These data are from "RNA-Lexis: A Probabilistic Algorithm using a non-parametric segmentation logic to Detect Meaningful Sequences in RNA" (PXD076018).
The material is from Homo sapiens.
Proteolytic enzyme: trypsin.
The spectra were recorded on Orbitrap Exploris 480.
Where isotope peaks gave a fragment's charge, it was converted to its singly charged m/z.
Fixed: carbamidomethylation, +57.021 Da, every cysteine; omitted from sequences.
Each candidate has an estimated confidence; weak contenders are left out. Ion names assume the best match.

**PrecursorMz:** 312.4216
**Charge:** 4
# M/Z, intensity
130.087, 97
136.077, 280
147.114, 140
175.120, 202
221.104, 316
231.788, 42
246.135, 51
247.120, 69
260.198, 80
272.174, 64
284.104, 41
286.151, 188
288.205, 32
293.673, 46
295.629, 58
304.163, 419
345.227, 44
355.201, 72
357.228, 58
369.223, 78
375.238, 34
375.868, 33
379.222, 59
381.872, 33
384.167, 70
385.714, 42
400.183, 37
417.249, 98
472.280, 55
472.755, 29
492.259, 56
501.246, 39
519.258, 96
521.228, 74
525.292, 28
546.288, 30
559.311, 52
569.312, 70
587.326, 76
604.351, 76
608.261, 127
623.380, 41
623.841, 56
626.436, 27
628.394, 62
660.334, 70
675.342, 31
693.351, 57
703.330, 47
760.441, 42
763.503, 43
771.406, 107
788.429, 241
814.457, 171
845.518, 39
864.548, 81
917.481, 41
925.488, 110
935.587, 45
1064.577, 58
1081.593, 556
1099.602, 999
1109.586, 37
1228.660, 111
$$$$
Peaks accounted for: 175.120 [y1 +R], 288.205 [y2 +L], 375.238 [y3 +S], 628.394 [y5 +RP], 379.222 [y6^2 +E], 814.457 [y7 +G], 1099.602 [y9 +RE], 357.228 [y3-H2O], 925.488 [y8-H2O], 1081.593 [y9-H2O], 623.841 [precursor^2]
First choice: FREGERPSLR - 0.99
Chemical formula: C53H87N19O16; Precursor error: -0.4 ppm; Intensity explained: 35%; Bonds covered: 7 of 9; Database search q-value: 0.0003; Protein's organism: Homo sapiens; Order taken from the database: R2-E3, R6-P7